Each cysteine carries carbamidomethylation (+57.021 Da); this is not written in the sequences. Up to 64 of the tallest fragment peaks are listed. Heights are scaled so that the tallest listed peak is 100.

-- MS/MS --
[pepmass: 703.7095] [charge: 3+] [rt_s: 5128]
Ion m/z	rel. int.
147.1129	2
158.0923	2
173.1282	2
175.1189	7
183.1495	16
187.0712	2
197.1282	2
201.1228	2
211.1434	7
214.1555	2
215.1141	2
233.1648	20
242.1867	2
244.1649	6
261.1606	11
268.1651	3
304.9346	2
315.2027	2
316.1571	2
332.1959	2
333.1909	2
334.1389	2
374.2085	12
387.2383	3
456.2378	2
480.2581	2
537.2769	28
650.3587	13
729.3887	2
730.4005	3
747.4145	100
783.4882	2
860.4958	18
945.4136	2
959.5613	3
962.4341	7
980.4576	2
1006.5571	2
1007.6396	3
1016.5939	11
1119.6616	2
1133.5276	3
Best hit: FIAFDNGGGTLGVLPLGFTGR
Certainty: 0.99
Calculated mass: 2108.1055 Da; Explained intensity: 87%; Backbone bonds with an ion: 12 of 20; Protein: Coronin (DPMN_056136, A0A9D4CR63); Position in protein: 46-66; Organism: Dreissena polymorpha; Precursor neutral mass: 2108.107 Da
Matched peaks: y1 at 175.1189, y3 at 333.1909, y4 at 480.2581, y5 at 537.2769, y6 at 650.3587, y7 at 747.4145, y7++ at 374.2085, y8 at 860.4958, y9 at 959.5613, y10 at 1016.5939, b2 at 261.1606, b3 at 332.1959, b10 at 980.4576, y1-NH3 at 158.0923, y2-NH3 at 215.1141, y3-NH3 at 316.1571, y7-NH3 at 730.4005, b10-H2O at 962.4341, b12-NH3 at 1133.5276, a2 at 233.1648, int. LP-CO at 183.1495, int. LP at 211.1434, int. PLG at 268.1651, int. AFD at 334.1389

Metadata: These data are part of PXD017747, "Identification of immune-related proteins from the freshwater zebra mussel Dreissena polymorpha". The biological material was derived from Dreissena polymorpha. Digestion: trypsin. Mass spectrometer: Q Exactive HF.